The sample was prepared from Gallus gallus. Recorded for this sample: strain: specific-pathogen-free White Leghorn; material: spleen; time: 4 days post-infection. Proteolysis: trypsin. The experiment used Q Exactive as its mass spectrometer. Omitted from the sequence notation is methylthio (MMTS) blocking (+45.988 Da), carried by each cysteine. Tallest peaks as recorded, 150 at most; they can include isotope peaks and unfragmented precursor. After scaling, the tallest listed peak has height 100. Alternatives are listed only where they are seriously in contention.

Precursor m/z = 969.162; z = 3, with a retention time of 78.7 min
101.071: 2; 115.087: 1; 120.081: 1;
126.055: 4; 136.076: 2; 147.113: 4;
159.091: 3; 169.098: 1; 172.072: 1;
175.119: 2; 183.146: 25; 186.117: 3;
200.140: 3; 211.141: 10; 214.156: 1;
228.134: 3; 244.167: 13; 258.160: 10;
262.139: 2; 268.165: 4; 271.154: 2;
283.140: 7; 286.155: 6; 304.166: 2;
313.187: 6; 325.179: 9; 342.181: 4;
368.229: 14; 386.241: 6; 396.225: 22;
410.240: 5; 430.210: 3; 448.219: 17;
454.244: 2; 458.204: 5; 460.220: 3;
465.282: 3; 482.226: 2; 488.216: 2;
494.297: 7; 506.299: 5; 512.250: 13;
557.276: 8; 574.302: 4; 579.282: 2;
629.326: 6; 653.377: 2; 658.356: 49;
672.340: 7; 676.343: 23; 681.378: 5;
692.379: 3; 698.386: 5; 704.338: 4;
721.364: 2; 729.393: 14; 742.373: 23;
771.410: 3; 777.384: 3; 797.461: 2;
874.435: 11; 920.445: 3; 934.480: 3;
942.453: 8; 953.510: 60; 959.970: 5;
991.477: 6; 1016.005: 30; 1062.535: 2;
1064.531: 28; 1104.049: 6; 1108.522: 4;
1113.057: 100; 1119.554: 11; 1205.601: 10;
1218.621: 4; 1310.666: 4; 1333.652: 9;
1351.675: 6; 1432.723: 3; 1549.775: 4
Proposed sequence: WVPIGGAPPPPGTEPTPPSKPTDGADAAPK
Chance of being right: 90%
PTMs: none
Theoretical neutral mass: 2904.4658 Da
Explained intensity: 47%
Cleavages seen: 12 of 29
Protein's organism: Gallus gallus
Order not shown by the fragments: W1-V2, P3-I4, G5-A7, P10-E14, P15-T16, P17-K20, P21-D23, G24-D26
Ion assignments: 1113.06 [y23++] | 1016.01 [y21++] | 1064.53 [y22++] | 676.34 [y14++] | 396.23 [PIGGA internal] | 368.23 [y4-H2O] | 244.17 [y2] | 258.16 [a2] | 1205.60 [y26++] | 942.45 [y10] | 283.14 [GGAP internal] | 386.24 [y4] | 1104.05 [y23-H2O++] | 286.16 [b2] | 1351.68 [y14] | 629.33 [y7] | 313.19 [PSK internal] | 410.24 [PPSK internal] | 681.38 [b7] | 147.11 [y1] | 268.17 [PIG internal] | 1310.67 [y28++] | 1549.78 [y16] | 159.09 [Imm-W] | 228.13 [IGG internal] | 653.38 [a7] | 482.23 [PPGTE internal] | 579.28 [PPPGTE internal]